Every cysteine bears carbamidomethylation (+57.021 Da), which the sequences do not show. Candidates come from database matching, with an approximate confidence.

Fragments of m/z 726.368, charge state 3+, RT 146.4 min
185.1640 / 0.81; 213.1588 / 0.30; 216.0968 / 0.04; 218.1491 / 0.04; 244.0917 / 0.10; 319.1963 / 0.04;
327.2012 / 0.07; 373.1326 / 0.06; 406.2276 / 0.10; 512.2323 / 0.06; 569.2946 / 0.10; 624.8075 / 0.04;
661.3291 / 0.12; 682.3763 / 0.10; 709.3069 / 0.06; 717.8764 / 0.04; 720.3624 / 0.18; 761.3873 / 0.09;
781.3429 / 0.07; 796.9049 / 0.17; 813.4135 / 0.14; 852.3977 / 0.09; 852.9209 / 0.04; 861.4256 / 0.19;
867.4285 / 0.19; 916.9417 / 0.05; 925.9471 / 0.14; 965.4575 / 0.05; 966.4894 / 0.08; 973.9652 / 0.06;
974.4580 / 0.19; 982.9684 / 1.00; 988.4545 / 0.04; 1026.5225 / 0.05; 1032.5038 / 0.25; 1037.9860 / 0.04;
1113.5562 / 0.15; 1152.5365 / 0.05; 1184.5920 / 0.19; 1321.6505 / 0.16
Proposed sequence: IVNEEASLHASNVMLYSTAK 99%
PTMs: none
Calculated mass: 2176.0834 Da
Bond coverage: 17 of 19
Measured neutral mass: 2176.082 Da
Order not fixed by the main ion series: N12-V13, A19-K20
Ions assigned:
a2+ 185.1640
b2+ 213.1588
internal NE-CO 216.0968
y2+ 218.1491
internal NE 244.0917
y3+ 319.1963
b3+ 327.2012
internal NEE 373.1326
y4+ 406.2276
y5+ 569.2946
y12++ 661.3291
y6+ 682.3763
y13++ 717.8764
precursor-H2O+++ 720.3624
y14++ 761.3873
y15++ 796.9049
y7+ 813.4135
y16-NH3++ 852.9209
y16++ 861.4256
y17-H2O++ 916.9417
y17++ 925.9471
y18-H2O++ 973.9652
y18-NH3++ 974.4580
y18++ 982.9684
y9+ 1026.5225
y19++ 1032.5038
y10+ 1113.5562
y11+ 1184.5920
y12+ 1321.6505

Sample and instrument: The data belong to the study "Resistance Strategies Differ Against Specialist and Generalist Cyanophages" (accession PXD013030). The proteins had been digested by trypsin. Instrument: Q Exactive, HCD.